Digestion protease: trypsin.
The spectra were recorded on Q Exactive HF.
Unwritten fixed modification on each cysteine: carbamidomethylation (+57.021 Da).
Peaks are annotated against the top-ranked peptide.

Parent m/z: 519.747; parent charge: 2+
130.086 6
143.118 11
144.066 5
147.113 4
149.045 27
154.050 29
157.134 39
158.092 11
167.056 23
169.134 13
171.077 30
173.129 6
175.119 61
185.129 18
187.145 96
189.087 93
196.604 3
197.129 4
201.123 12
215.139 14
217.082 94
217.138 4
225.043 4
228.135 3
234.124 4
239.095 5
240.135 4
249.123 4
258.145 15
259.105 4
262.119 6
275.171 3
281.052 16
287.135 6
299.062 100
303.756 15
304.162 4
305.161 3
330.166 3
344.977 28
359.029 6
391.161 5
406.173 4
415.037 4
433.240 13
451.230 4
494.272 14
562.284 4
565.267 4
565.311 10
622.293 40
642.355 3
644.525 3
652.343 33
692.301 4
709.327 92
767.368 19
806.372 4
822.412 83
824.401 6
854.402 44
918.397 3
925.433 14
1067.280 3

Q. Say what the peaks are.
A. y1 at 175.119; y2 at 304.162; y3 at 451.230; y5 at 622.293; y6 at 709.327; y7 at 822.412; b2 at 217.082; b3 at 330.166; y1-NH3 at 158.092; y2-NH3 at 287.135; y6-NH3 at 692.301; a2 at 189.087; LSG-H2O internal at 240.135; LSG internal at 258.145; SGN internal at 259.105; NFE internal at 391.161; SGNF internal at 406.173

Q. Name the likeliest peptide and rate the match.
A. SELSGNFER, 0.99